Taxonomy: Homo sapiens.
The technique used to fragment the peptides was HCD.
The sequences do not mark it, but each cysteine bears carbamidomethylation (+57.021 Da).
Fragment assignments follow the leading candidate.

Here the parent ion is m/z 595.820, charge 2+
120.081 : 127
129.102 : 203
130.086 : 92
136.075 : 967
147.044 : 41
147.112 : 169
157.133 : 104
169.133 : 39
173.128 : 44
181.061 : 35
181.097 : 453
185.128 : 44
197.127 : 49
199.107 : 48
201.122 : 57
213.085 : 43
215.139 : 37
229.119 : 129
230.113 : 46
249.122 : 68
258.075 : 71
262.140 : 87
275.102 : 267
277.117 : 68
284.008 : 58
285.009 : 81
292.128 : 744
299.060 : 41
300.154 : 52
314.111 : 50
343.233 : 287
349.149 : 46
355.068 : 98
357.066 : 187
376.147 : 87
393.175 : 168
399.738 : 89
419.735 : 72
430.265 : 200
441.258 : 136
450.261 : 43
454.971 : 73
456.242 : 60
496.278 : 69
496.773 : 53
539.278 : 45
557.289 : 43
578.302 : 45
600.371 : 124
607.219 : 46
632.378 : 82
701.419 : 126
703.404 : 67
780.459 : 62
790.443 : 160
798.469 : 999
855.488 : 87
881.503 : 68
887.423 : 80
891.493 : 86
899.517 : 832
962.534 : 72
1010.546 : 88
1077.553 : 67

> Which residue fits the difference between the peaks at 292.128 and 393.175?
Between the peaks lies a gap of 101.047, matching threonine (T), for which the residue mass is 101.048.

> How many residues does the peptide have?
It contains 11 residues.

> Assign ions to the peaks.
m/z 129.102: y1-H2O
m/z 130.086: y1-NH3
m/z 136.075: imm. Y
m/z 147.112: y1
m/z 169.133: internal PV-CO
m/z 173.128: internal LS-CO
m/z 181.097: internal TP-H2O
m/z 197.127: internal PV
m/z 199.107: internal TP
m/z 201.122: internal LS
m/z 230.113: internal QT
m/z 275.102: b2-NH3
m/z 292.128: b2
m/z 300.154: internal TPT
m/z 343.233: y3
m/z 376.147: b3-NH3
m/z 393.175: b3
m/z 399.738: y8²⁺
m/z 430.265: y4
m/z 441.258: y9-H2O²⁺
m/z 450.261: y9²⁺
m/z 456.242: internal PTGLS
m/z 600.371: y6
m/z 701.419: y7
m/z 780.459: y8-H2O
m/z 798.469: y8
m/z 881.503: y9-H2O
m/z 899.517: y9
m/z 1010.546: y10-NH3

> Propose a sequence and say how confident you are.
YQTPTGLSPVK
Match probability: 90%